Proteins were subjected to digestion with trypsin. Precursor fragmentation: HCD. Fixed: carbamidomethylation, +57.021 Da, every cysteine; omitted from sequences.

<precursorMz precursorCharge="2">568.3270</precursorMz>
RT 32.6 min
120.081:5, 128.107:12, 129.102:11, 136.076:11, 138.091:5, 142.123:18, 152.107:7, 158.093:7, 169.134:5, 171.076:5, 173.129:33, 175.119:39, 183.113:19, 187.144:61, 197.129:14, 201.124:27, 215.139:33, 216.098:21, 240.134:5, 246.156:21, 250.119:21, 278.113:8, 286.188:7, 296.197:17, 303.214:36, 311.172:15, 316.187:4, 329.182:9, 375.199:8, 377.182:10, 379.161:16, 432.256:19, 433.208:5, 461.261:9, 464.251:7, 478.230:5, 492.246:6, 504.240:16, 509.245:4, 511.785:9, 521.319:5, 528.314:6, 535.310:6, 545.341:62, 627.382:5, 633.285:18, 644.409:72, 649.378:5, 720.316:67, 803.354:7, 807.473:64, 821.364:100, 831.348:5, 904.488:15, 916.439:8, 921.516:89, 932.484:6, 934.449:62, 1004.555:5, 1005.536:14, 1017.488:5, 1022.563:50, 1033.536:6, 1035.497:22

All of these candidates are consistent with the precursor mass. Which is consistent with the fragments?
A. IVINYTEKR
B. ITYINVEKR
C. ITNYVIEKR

Which one? C, ITNYVIEKR.

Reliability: almost certain, 99%
Fragment matches: 175.119 [y1] | 303.214 [y2] | 432.256 [y3] | 545.341 [y4] | 644.409 [y5] | 807.473 [y6] | 921.516 [y7] | 461.261 [y7²⁺] | 1022.563 [y8] | 511.785 [y8²⁺] | 215.139 [b2] | 329.182 [b3] | 492.246 [b4] | 158.093 [y1-NH3] | 286.188 [y2-NH3] | 528.314 [y4-NH3] | 627.382 [y5-NH3] | 904.488 [y7-NH3] | 1004.555 [y8-H2O] | 1005.536 [y8-NH3] | 197.129 [b2-H2O] | 311.172 [b3-H2O] | 187.144 [a2] | 464.251 [a4] | 216.098 [int TN] | 250.119 [int NY-CO] | 278.113 [int NY] | 377.182 [int NYV] | 379.161 [int TNY] | 478.230 [int TNYV] | 136.076 [immonium Y]